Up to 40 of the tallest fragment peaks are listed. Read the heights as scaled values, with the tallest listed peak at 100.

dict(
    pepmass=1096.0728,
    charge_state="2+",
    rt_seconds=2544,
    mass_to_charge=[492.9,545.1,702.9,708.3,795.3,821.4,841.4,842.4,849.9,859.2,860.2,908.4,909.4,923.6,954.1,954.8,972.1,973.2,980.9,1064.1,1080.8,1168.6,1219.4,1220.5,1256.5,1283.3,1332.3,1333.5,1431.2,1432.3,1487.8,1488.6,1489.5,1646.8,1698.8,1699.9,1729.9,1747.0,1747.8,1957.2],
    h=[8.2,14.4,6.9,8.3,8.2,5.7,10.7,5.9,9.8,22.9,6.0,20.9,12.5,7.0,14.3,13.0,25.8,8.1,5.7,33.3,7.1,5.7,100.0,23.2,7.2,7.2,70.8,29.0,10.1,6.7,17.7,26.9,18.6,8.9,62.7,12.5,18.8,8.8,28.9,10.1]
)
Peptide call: TEDM(+15.99)PIGVLPVDSIYTPISK (99%)
PTMs: oxidation on M4; Calculated mass: 2190.1130 Da; Explained intensity: 80%; Bonds covered: 12 of 19; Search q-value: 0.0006; Residues whose order the peaks leave open: T1-E2, P5-I6, G7-V8, P10-V11, P17-K20
Peak identities:
1219.4  y11
1332.3  y12
1698.8  y16
1333.5  y12 iso1
1747.8  b16
1488.6  y14
972.1  b9 or y18-H2O++
1220.5  y11 iso1
859.2  b8
908.4  y8
1729.9  b16-H2O
1489.5  y14 iso1
545.1  y5
954.1  b9-H2O
909.4  y8 iso1
1699.9  y16 iso1
849.9  y16++
1646.8  b15
708.3  y6
492.9  b4
1283.3  b12
923.6  y17++
702.9  b6
860.2  b8 iso1
980.9  y18++
1168.6  b11
821.4  y7

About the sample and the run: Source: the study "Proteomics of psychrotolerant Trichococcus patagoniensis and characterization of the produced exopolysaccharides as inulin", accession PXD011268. Derived from Trichococcus patagoniensis. Sample conditions: strain: DSM 18806T; material: cells; treatment: growth at 30 °C; extract: French press lysate, in-gel tryptic digest; fraction: gel slice c. Digestion enzyme: trypsin. Which instrument and fragmentation? LTQ Orbitrap and CID. Expect fragment mass errors of up to 0.5 m/z.